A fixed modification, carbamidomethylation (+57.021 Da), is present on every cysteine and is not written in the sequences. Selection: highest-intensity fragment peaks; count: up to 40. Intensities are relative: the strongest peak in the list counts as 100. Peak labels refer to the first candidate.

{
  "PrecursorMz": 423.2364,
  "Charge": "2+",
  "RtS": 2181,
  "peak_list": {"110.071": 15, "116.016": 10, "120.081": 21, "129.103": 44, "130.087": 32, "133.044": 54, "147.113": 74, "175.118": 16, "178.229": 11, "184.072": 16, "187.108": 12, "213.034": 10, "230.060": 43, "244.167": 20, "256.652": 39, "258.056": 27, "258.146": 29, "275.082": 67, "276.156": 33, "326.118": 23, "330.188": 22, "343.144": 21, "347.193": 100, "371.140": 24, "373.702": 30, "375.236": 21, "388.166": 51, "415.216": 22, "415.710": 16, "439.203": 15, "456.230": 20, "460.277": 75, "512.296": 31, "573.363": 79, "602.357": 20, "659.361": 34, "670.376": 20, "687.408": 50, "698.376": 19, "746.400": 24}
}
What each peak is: 175.12: y(1) +R, 375.24: y(3) +SL, 512.30: y(4) +H, 256.65: y(4) 2+, 659.36: y(5) +F, 330.19: y(5) 2+, 746.40: y(6) +S, 373.70: y(6) 2+, 187.11: b(2) +VS, 110.07: immonium H, 120.08: immonium F
Likeliest peptide: VSFHSLR (confidence 95%)
Modified residues: none
Chemical formula: C38H60N12O10
Calculated mass: 844.4555 Da
Mass error: +3.2 ppm
Intensity explained: 21%
Bonds covered: 5 of 6
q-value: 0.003
Protein's organism: Mus musculus
Residues the ladder does not order: S5-L6
Probably co-isolated: CNLLAEK (2+, m/z 424.22): 147.11: y(1), 275.08: b(2), 276.16: y(2), 347.19: y(3), 388.17: b(3), 460.28: y(4), 573.36: y(5), 687.41: y(6)

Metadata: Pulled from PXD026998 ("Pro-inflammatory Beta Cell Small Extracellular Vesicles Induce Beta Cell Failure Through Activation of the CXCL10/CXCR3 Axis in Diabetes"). Derived from Mus musculus. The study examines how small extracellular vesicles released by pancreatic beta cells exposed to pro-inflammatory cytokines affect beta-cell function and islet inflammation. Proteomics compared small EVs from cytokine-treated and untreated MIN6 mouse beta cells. Proteolysis was carried out with trypsin. Mass spectrometer: Orbitrap Fusion Lumos. Fragmentation method: HCD.